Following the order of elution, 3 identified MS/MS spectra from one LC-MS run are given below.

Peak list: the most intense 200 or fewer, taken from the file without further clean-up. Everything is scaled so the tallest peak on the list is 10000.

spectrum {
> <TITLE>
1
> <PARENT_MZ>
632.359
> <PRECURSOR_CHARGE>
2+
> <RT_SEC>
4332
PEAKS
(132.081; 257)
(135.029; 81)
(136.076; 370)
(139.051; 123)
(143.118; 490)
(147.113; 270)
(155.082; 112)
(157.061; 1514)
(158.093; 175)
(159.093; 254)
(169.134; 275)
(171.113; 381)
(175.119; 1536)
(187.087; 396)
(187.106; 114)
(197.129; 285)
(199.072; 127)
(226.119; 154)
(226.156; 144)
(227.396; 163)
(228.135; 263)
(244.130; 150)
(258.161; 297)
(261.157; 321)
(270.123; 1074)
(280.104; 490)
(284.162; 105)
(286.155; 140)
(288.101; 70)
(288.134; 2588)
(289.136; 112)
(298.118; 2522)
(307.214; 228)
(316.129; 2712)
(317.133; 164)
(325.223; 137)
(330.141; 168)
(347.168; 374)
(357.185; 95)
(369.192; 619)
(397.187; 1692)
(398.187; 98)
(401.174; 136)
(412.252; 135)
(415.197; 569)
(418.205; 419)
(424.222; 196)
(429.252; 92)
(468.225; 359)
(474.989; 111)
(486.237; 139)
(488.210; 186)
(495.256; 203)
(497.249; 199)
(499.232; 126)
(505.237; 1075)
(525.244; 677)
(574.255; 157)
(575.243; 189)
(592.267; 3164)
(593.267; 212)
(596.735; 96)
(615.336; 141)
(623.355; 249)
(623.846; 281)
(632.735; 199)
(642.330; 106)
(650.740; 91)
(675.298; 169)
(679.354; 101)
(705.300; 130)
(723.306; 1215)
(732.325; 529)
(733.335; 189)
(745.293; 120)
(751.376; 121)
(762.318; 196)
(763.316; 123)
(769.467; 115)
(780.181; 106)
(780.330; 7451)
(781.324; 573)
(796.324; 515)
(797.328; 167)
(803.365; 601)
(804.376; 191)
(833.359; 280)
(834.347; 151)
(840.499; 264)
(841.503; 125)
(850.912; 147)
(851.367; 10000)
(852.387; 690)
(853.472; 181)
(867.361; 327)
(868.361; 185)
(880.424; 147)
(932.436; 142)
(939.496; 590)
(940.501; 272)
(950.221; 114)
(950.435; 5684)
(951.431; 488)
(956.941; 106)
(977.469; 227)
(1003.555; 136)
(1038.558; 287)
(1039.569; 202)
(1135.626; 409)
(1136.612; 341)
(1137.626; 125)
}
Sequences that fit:
  KPVSPLFAYNK: fairly confident
Explained peaks: y1 (147.113), y2 (261.157), y3 (424.222), y4 (495.256), y5 (642.330), y8 (939.496), y9 (1038.558), y10 (1135.626), b2 (226.156), b3 (325.223), b4 (412.252), b7 (769.467), b8 (840.499), b9 (1003.555), y2-NH3 (244.130), b3-H2O (307.214), p-H2O++ (623.355), p-NH3++ (623.846), imm Y (136.076), b8 iso1 (841.503), y8 iso1 (940.501), y9 iso1 (1039.569)

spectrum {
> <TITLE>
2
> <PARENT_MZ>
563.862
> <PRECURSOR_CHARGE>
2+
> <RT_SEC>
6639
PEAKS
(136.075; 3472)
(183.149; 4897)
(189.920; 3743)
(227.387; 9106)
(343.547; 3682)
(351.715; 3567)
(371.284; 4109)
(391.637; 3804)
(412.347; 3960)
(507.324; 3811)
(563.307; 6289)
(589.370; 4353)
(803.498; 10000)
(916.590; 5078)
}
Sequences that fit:
  LPLTLITVTR: fairly confident
Explained peaks: y5 (589.370), y7 (803.498), y8 (916.590), y9++ (507.324), a2 (183.149)

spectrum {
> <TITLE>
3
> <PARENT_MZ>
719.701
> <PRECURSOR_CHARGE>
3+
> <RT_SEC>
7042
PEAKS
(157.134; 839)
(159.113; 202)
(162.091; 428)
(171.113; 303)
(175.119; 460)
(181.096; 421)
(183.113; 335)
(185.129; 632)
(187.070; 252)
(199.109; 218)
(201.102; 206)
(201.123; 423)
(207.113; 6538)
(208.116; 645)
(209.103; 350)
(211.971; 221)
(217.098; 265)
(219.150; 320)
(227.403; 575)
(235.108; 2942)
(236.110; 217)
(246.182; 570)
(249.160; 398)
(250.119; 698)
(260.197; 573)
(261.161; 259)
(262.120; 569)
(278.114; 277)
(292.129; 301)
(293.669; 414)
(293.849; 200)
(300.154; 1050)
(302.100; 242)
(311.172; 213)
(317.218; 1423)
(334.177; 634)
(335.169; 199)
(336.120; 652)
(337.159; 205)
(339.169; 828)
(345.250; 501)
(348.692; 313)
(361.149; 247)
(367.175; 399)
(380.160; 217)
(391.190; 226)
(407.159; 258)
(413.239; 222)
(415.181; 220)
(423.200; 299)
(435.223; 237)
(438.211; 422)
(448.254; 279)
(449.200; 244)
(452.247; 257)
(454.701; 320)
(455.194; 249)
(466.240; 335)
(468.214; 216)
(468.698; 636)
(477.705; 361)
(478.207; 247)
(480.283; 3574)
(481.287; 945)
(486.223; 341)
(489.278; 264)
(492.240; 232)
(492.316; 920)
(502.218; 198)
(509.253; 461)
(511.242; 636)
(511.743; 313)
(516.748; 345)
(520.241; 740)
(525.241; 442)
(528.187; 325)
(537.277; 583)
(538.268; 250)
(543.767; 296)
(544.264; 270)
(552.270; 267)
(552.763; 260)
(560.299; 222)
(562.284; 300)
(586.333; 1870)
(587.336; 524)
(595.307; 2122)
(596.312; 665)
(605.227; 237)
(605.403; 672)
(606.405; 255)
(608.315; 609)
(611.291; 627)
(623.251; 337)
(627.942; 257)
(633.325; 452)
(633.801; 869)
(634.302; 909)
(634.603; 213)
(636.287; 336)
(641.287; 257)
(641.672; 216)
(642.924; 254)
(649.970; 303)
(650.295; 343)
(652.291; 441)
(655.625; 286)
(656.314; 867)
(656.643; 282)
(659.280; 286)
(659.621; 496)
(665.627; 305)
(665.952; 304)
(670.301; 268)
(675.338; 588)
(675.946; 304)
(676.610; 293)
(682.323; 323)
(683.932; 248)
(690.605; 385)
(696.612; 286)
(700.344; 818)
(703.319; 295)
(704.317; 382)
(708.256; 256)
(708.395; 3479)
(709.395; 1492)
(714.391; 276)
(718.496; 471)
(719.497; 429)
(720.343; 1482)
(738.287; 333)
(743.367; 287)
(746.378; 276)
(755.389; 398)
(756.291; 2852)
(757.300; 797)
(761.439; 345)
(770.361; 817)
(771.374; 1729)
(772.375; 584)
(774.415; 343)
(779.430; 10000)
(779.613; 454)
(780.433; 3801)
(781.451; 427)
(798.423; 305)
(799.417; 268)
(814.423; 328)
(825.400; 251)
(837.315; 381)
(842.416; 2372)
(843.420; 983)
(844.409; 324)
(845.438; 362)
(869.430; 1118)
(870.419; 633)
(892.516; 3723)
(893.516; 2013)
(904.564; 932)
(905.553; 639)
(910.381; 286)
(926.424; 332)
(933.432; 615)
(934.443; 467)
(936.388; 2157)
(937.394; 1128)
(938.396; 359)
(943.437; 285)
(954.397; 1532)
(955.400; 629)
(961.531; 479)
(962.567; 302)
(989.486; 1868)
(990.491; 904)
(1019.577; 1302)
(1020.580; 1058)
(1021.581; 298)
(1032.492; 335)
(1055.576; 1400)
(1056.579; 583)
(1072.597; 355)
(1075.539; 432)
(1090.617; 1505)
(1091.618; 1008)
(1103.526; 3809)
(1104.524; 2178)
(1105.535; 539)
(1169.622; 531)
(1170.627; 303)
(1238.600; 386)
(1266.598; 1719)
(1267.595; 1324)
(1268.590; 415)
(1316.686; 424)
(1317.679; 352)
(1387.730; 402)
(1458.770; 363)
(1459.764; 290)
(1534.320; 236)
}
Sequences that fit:
  VEGHSMDPTLADGEILFVVK: fairly confident
Explained peaks: y2 (246.182), y3 (345.250), y4 (492.316), y5 (605.403), y9 (1019.577), y10 (1090.617), b4 (423.200), b7 (756.291), b9 (954.397), b9++ (477.705), y10-H2O (1072.597), b7-H2O (738.287), b9-H2O (936.388), b9-H2O++ (468.698), b10-H2O++ (525.241), a2 (201.123), b9++ iso1 (478.207), y5 iso1 (606.405), b7 iso1 (757.300), b9-H2O iso1 (937.394), b9-H2O iso2 (938.396), b9 iso1 (955.400), y9 iso1 (1020.580), y9 iso2 (1021.581), y10 iso1 (1091.618)

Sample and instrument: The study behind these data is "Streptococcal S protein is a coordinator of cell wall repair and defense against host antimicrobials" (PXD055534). Sample: Streptococcus pneumoniae D39. The study examines how the conserved streptococcal S protein (Ess) coordinates cell wall repair and modification in Streptococcus pneumoniae. Proteins interacting with the S protein were identified by GFP-Trap pull-down of a GFP-Ess fusion strain compared with a strain expressing GFP alone as a negative control, followed by LC-MS/MS. Experimental condition: strain: D39; material: cell lysate; medium: C+Y medium; time: exponential phase (OD600 0.2); extract: GFP-Trap pull-down. Protease used: trypsin. Instrument for these spectra: Orbitrap Exploris 480.